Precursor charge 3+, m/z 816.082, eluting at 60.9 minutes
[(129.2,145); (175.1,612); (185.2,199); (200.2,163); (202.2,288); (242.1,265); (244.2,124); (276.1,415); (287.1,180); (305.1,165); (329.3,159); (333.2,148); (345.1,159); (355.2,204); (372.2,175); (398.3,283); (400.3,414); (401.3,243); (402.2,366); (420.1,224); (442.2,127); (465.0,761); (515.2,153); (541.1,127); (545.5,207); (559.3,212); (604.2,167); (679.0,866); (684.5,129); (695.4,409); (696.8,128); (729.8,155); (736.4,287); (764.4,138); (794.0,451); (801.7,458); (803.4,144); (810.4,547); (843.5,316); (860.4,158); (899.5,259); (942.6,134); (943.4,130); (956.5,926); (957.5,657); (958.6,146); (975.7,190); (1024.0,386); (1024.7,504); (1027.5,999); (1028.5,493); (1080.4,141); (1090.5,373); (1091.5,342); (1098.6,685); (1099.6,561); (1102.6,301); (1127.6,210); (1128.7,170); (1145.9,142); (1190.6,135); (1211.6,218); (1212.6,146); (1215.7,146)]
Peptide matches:
  ATARPTFDDDLVTDQVREQLR, 90%
Chemical formula: C103H168N32O37
Calculated monoisotopic mass: 2445.2248 Da
Share of listed intensity explained: 33%
Backbone bonds with an ion: 9 of 20
Protein match: Oxidoreductase, aldo/keto reductase family (MSMEI_6564, I7FNY1)
Protein positions: 258-278
Taxon: Mycolicibacterium smegmatis
Measured neutral mass: 2445.224 Da
Stretches of unproven order: A1-A3, T6-D8, L11-D14, Q15-Q19
Fragment ions:
175.1	y1+
244.2	b3+
372.2	a4+
398.3	y3-H2O+
400.3	b4+
465.0	y7++
545.5	y4+ or b10++
679.0	y11++
736.4	y12++
794.0	y13++
810.4	p-H2O+++
860.4	b8+
942.6	b17-H2O++
975.7	y16++
1024.0	y17++
1080.4	b19++
1090.5	b10+
1127.6	y9-NH3+ or b20-H2O++

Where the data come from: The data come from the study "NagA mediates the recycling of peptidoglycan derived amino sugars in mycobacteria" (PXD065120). Source species: Mycolicibacterium smegmatis. Recorded for this sample: material: whole cells; medium: Middlebrook 7H9; time: mid-exponential phase (OD600 0.8); genotype: wild type. Protease for the digest: trypsin. Acquisition instrument: Orbitrap Fusion. Fragments were measured at unit resolution, so match them within 0.5 m/z.